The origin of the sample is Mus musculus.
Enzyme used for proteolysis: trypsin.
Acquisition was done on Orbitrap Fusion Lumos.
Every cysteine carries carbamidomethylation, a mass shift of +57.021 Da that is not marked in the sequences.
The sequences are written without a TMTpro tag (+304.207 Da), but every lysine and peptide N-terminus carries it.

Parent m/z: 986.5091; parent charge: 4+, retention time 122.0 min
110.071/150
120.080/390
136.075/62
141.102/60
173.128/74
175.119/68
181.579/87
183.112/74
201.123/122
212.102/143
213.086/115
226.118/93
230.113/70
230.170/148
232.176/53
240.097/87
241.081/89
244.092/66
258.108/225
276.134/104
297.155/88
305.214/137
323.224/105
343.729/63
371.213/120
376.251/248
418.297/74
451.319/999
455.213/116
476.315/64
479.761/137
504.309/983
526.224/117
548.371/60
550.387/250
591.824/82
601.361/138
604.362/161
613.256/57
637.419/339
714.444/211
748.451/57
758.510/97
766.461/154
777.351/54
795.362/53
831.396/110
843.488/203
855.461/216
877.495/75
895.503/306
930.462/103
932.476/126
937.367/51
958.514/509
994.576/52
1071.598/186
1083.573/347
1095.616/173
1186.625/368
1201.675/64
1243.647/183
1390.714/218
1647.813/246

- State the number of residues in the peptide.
  The peptide has 31 residues.

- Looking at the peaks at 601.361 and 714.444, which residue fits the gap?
  Delta = 113.083; match: leucine or isoleucine (L/I) (residue mass 113.084).

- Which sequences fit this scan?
  AQPLEDLDGFQELFQTPAGANDSVTVEESVK [99%]

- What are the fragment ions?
  * 120.080 = immonium F
* 173.128 = internal VT-CO
* 183.112 = internal VT-H2O
* 201.123 = internal VT
* 212.102 = internal QT-H2O
* 226.118 = internal QP
* 230.113 = internal QT
* 240.097 = internal QE-H2O
* 258.108 = internal QE
* 276.134 = internal FQ
* 297.155 = internal PAGA
* 305.214 = cleaved tag
* 376.251 = b1
* 451.319 = y1
* 455.213 = internal PLED
* 476.315 = a2
* 504.309 = b2
* 526.224 = internal PAGAND
* 550.387 = y2
* 601.361 = b3
* 637.419 = y3
* 714.444 = b4
* 748.451 = y4-H2O
* 766.461 = y4
* 843.488 = b5
* 877.495 = y5-H2O
* 895.503 = y5
* 958.514 = b6
* 994.576 = y6
* 1071.598 = b7
* 1095.616 = y7
* 1186.625 = b8
* 1243.647 = b9
* 1390.714 = b10
* 1647.813 = b12

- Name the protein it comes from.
  Proliferation marker protein Ki-67 (Mki67, E9PVX6), residues 2030 to 2060.